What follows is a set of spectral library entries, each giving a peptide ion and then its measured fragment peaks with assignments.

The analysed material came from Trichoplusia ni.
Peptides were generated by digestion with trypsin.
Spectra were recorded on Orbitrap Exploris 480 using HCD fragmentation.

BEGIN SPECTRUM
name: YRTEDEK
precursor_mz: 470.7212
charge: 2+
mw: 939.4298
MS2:
• x:129.1032 | h:354 | ann:y1-H2O
• x:130.0872 | h:218 | ann:y1-NH3
• x:136.0767 | h:85 | ann:Imm-Y
• x:147.1139 | h:222 | ann:y1
• x:157.0982 | h:19
• x:195.1140 | h:14
• x:222.1252 | h:18
• x:231.0987 | h:12 | ann:int. TE
• x:240.1358 | h:89
• x:241.1194 | h:19
• x:258.1465 | h:416 | ann:y2-H2O
• x:276.1570 | h:217 | ann:y2
• x:303.1469 | h:92 | ann:b2-NH3
• x:320.1736 | h:41 | ann:b2
• x:333.1500 | h:16 | ann:b5^2+
• x:346.1261 | h:17 | ann:int. TED
• x:391.1844 | h:21 | ann:y3
• x:404.1957 | h:13 | ann:b3-NH3
• x:421.2225 | h:14 | ann:b3
• x:461.7193 | h:30 | ann:prec-H2O^2+
• x:485.2022 | h:15
• x:522.2704 | h:32 | ann:a4
• x:550.2655 | h:83 | ann:b4
• x:567.2932 | h:28
• x:593.3082 | h:119
• x:621.2738 | h:40 | ann:y5
• x:647.2833 | h:22 | ann:b5-H2O
• x:648.2673 | h:27 | ann:b5-NH3
• x:665.2941 | h:999 | ann:b5
• x:683.3060 | h:11
• x:760.3575 | h:10 | ann:y6-NH3
• x:766.3419 | h:110 | ann:a6
• x:776.3278 | h:11 | ann:b6-H2O
• x:794.3367 | h:188 | ann:b6
• x:811.3631 | h:36
• x:812.3493 | h:70
END SPECTRUM
ID confidence: 0.99

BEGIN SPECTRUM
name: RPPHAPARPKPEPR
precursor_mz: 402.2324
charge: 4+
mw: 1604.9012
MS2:
• x:129.1030 | h:149
• x:130.0874 | h:79
• x:133.0618 | h:76
• x:136.0768 | h:39
• x:141.1034 | h:33
• x:143.1190 | h:68
• x:147.1135 | h:168
• x:162.1146 | h:36
• x:175.1200 | h:125 | ann:y1
• x:195.1140 | h:47 | ann:int. PP
• x:207.1253 | h:32 | ann:int. PH-CO
• x:209.1044 | h:28 | ann:int. HA
• x:212.1412 | h:40
• x:222.6463 | h:46
• x:223.1095 | h:71
• x:226.1566 | h:29 | ann:int. PK
• x:230.6437 | h:549
• x:235.1203 | h:34 | ann:int. PH
• x:237.1370 | h:34 | ann:b2-NH3
• x:244.6413 | h:861 | ann:b4^2+
• x:249.1000 | h:35
• x:249.6388 | h:55 | ann:y4^2+
• x:254.1626 | h:275 | ann:b2
• x:255.1466 | h:90 | ann:y2-NH3
• x:260.1988 | h:54
• x:266.1629 | h:76
• x:272.1732 | h:668 | ann:y2
• x:275.6790 | h:29
• x:280.1607 | h:97 | ann:b5^2+
• x:296.6510 | h:41
• x:308.1747 | h:40
• x:325.2002 | h:45 | ann:int. PAR
• x:334.1881 | h:32 | ann:b3-NH3
• x:349.8754 | h:116 | ann:y9^3+
• x:351.2161 | h:363 | ann:b3
• x:373.8872 | h:32
• x:392.7107 | h:90
• x:393.2043 | h:56
• x:460.2807 | h:73 | ann:a4
• x:472.2208 | h:37
• x:475.7831 | h:84 | ann:y8^2+
• x:483.9453 | h:45 | ann:y13^3+
• x:488.2750 | h:247 | ann:b4
• x:498.2686 | h:107 | ann:y4
• x:515.7969 | h:107 | ann:y9-NH3^2+
• x:524.3096 | h:999 | ann:y9^2+
• x:531.3193 | h:37 | ann:a5
• x:538.2537 | h:29
• x:550.3494 | h:36 | ann:int. PARPK
• x:552.2509 | h:37
• x:554.8333 | h:30 | ann:b10^2+
• x:559.3168 | h:45 | ann:b5
• x:559.8280 | h:398 | ann:y10^2+
• x:628.3591 | h:84 | ann:y11^2+
• x:630.3027 | h:53
• x:642.2989 | h:41
• x:658.3026 | h:52
• x:670.2930 | h:39
• x:723.4202 | h:155 | ann:y6
• x:748.4522 | h:60
• x:760.4247 | h:27
• x:776.4459 | h:293
• x:847.4846 | h:111
• x:1572.2207 | h:27
END SPECTRUM
ID confidence: 0.99

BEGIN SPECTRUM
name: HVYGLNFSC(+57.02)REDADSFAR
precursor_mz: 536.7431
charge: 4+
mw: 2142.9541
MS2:
• x:120.0816 | h:999 | ann:Imm-F
• x:129.1031 | h:73
• x:136.0770 | h:123 | ann:Imm-Y
• x:138.0673 | h:41
• x:147.1142 | h:43
• x:158.0937 | h:96 | ann:y1-NH3
• x:169.1350 | h:37
• x:175.1200 | h:206 | ann:y1
• x:207.1145 | h:65
• x:209.1407 | h:390 | ann:a2
• x:229.1310 | h:76 | ann:y2-NH3
• x:234.1253 | h:44
• x:237.1359 | h:402 | ann:b2
• x:245.0939 | h:44
• x:246.1567 | h:160 | ann:y2
• x:276.1711 | h:68
• x:382.1905 | h:81 | ann:b3-H2O
• x:393.2285 | h:127 | ann:y3
• x:400.2002 | h:61 | ann:b3
• x:455.1917 | h:45
• x:457.2218 | h:395 | ann:b4
• x:459.2225 | h:37
• x:462.2492 | h:52 | ann:y4-H2O
• x:480.2596 | h:351 | ann:y4
• x:509.7673 | h:84
• x:531.2592 | h:39
• x:533.7568 | h:37 | ann:y9^2+
• x:542.3133 | h:89 | ann:a5
• x:561.2136 | h:88 | ann:int. C(+57.02)RED
• x:570.3070 | h:268 | ann:b5
• x:574.2430 | h:38
• x:592.2527 | h:65
• x:595.2878 | h:172 | ann:y5
• x:604.7647 | h:70 | ann:y10-H2O^2+
• x:605.2672 | h:97 | ann:y10-H2O^2+ iso1
• x:613.7672 | h:285 | ann:y10^2+
• x:639.3358 | h:44
• x:648.2831 | h:60 | ann:y11-H2O^2+
• x:648.7831 | h:85 | ann:y11-H2O^2+ iso1
• x:657.2848 | h:755 | ann:y11^2+
• x:662.3693 | h:62
• x:666.3260 | h:117 | ann:y6
• x:684.3504 | h:279 | ann:b6
• x:706.4200 | h:102
• x:715.3682 | h:35
• x:719.2825 | h:40
• x:721.8138 | h:61 | ann:y12-H2O^2+
• x:722.3174 | h:111
• x:730.8193 | h:361 | ann:y12^2+
• x:736.3107 | h:58
• x:739.4199 | h:36
• x:747.2805 | h:43
• x:779.3313 | h:66 | ann:y13-NH3^2+
• x:781.3560 | h:41 | ann:y7
• x:787.8430 | h:166 | ann:y13^2+
• x:790.4327 | h:91
• x:831.4162 | h:40 | ann:b7
• x:834.3127 | h:112
• x:921.4771 | h:80
• x:973.4636 | h:45
• x:1018.5263 | h:96
• x:1068.4150 | h:41
• x:1225.5100 | h:82
• x:1943.1801 | h:36
END SPECTRUM
ID confidence: 0.99